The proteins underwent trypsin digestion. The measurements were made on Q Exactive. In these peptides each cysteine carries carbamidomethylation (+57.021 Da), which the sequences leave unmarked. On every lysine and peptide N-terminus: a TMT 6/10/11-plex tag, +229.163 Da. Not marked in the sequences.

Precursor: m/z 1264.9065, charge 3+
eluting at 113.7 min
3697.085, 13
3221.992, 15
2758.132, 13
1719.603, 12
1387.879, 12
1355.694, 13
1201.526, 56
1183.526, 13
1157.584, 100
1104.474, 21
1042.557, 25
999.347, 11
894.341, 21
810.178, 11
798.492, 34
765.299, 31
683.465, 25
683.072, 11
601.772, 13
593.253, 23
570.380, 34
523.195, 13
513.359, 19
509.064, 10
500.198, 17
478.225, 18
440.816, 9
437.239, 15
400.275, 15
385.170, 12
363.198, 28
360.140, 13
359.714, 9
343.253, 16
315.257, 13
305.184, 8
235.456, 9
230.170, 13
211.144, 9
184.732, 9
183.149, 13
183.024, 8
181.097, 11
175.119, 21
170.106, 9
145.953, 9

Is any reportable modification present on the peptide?
Yes; oxidation on M23.

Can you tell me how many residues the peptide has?
34 residues.

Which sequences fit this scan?
1. LGLGIDEDDPTADDTSAAVTEEM(ox)PPLEGDDDTSR, confident

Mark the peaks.
175.119 -> y1 | 183.149 -> int(PL-CO) | 211.144 -> int(PL) | 230.170 -> cleaved tag | 315.257 -> a1 | 343.253 -> b1 | 360.140 -> int(TEE) | 363.198 -> y3 | 385.170 -> int(DPTA) | 400.275 -> b2 | 437.239 -> int(PPLE) | 478.225 -> y4 | 500.198 -> int(PTADD) | 513.359 -> b3 | 570.380 -> b4 | 593.253 -> y5 | 683.465 -> b5 | 765.299 -> y7 | 798.492 -> b6 | 894.341 -> y8 | 1042.557 -> b8 | 1104.474 -> y10 | 1157.584 -> b9 | 1183.526 -> y11-H2O | 1201.526 -> y11 | 1355.694 -> b11

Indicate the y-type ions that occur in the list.
y1, y3, y4, y5, y7, y8, y10 and y11.